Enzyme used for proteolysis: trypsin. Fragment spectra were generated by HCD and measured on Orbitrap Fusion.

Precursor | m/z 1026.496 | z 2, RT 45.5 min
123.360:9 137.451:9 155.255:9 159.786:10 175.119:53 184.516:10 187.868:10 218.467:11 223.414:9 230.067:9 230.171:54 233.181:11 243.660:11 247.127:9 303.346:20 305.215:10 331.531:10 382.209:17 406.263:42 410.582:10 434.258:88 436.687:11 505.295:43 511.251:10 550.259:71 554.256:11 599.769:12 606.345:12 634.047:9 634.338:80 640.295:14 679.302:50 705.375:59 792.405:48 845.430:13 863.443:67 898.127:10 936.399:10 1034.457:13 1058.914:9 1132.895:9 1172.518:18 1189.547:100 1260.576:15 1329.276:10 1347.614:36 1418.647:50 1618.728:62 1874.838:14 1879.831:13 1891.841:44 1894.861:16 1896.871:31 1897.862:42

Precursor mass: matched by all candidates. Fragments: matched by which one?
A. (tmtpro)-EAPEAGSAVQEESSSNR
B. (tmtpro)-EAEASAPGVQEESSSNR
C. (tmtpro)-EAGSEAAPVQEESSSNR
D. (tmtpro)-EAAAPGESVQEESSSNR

Option B: (tmtpro)-EAEASAPGVQEESSSNR.

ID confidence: 0.99
Explained peaks: 175.12 is y1; 305.22 is intact tag; 382.21 is int PGVQ; 406.26 is a1; 434.26 is b1; 505.30 is b2; 511.25 is int PGVQE; 550.26 is y5; 606.35 is a3; 634.34 is b3; 640.30 is int PGVQEE; 679.30 is y6; 705.38 is b4; 792.41 is b5; 845.43 is b6-H2O; 863.44 is b6; 936.40 is y8; 1172.52 is y11-NH3; 1189.55 is y11; 1260.58 is y12; 1347.61 is y13; 1418.65 is y14; 1618.73 is y16